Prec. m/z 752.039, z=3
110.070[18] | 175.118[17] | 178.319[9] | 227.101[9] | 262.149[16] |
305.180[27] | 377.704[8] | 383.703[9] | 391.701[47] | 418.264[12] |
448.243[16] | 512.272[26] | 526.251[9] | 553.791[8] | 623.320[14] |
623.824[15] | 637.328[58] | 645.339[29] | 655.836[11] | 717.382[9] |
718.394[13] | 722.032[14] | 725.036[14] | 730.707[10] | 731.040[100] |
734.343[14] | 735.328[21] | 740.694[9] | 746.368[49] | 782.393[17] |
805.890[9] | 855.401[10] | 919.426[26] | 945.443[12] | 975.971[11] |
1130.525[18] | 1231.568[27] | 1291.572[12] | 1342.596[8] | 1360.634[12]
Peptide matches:
1) M(+15.99)REIVHLQTGQC(+125.05)GNQIGTK (very high)
Modified residues: oxidation on M1 and N-ethylmaleimide on C12
Bond coverage: 9 of 18
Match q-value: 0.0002
Order not fixed by the main ion series: M1-V5, G10-Q11, G13-Q15, G17-K19
Ions assigned: 746.368 [prec-NH3+++], 391.701 [b6++], 645.339 [b5+], 305.180 [y3+], 1231.568 [y11+], 512.272 [b8++], 110.070 [immonium H], 1130.525 [y10+], 782.393 [b6+], 448.243 [b7++], 718.394 [b6-CH4SO+], 945.443 [y8+], 418.264 [y4+], 730.707 [prec-CH4SO+++], 717.382 [y7+], 1342.596 [y12-NH3+], 553.791 [b9-H2O++]

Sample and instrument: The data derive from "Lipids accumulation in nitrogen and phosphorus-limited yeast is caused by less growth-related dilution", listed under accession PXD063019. Species listed for the study: Yarrowia lipolytica and Rhodotorula toruloides. Sample details: strain: IFO0880; material: cells; method: label-free data-dependent acquisition, Orbitrap Fusion Lumos. The protease here was trypsin. Fragmentation was done with HCD.